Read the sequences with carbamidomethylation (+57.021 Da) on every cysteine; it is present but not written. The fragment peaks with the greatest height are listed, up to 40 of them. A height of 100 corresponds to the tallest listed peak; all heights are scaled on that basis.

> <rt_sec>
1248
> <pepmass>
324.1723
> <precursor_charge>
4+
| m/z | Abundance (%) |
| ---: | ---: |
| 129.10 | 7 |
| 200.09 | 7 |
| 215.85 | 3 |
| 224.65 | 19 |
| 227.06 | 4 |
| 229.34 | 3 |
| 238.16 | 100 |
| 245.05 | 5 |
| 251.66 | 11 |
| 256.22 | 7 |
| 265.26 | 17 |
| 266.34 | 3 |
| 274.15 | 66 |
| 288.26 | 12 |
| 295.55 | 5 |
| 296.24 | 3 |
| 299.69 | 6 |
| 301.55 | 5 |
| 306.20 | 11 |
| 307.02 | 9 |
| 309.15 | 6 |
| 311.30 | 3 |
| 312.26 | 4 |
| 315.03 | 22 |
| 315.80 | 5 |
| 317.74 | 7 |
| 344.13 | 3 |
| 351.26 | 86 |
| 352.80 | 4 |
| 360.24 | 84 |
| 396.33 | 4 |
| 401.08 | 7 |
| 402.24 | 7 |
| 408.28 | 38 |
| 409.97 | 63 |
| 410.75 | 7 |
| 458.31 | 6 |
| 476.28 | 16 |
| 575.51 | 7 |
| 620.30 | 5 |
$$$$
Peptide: AKEFVEN(+0.98)AKEK
Confidence: 0.98
Error: -0.9 ppm
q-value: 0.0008
From protein: UPF0337 protein SAV0840 (SAV0840, Q99VG5)
Position in protein: 40-50
Precursor neutral mass: 1292.660 Da
Stretches of unproven order: E3-F4, A8-K11
Marked peaks: y4++ 238.16, y6++ 360.24, y7++ 409.97, y10+++ 408.28, b4 476.28, b5++ 288.26, b2 200.09, b5 575.51, y1-H2O 129.10, b6++ 352.80

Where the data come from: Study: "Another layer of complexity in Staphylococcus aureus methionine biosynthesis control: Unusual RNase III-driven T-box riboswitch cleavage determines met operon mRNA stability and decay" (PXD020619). Sample origin: Staphylococcus aureus subsp. aureus str. Newman. Glass-bead lysis, TCEP reduction, iodoacetamide alkylation, tryptic in-solution digest, C18 ZipTip desalting; nanoLC (20 cm C18, 180 min acetonitrile gradient) on Orbitrap Elite/Velos Pro, full scan at 60,000 resolution, top-20 CID MS/MS in ion trap. Enzyme used for proteolysis: trypsin. Fragmentation mode: CID. Fragment masses are of low resolution, good to about 0.5 m/z.